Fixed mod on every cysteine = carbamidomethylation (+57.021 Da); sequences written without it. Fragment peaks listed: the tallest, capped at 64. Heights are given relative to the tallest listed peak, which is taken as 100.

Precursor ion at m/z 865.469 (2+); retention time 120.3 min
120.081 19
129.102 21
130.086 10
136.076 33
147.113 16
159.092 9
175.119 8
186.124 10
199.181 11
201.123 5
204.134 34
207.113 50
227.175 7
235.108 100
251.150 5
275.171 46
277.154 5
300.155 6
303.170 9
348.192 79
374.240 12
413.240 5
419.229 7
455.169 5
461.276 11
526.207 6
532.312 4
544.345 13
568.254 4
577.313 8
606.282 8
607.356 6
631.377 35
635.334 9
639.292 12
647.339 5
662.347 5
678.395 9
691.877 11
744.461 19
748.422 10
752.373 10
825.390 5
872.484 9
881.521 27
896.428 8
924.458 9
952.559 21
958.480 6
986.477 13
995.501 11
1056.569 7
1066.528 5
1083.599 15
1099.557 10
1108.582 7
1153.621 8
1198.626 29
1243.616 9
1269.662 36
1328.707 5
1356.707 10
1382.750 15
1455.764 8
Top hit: AYLLADMAHISGLVAGK - 99%
Modifications: none; Chemical formula: C78H128N20O22S; Monoisotopic mass: 1728.9233 Da; Taxon: Dicentrarchus labrax; Stretches of unproven order: A1-Y2
Assigned peaks: y1-H2O 129.102; y1-NH3 130.086; imm Y 136.076; y1 147.113; y2-H2O 186.124; int LL-CO 199.181; int IS 201.123; y2 204.134; a2 207.113; int LL 227.175; b2 235.108; int HI 251.150; y3 275.171; int YL 277.154; int LAD 300.155; b3 348.192; y4 374.240; int LLAD 413.240; int DMAH 455.169; b4 461.276; b5 532.312; y6 544.345; y7 631.377; y13²⁺ 635.334; b6 647.339; y14²⁺ 691.877; y8 744.461; y15²⁺ 748.422; y9 881.521; y10 952.559; a9 958.480; b9 986.477; y11 1083.599; b10 1099.557; y12 1198.626; b12 1243.616; y13 1269.662; a13 1328.707; b13 1356.707; y14 1382.750; b14 1455.764

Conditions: The material is from Dicentrarchus labrax. The digest was prepared with trypsin. MS/MS acquired on Q Exactive.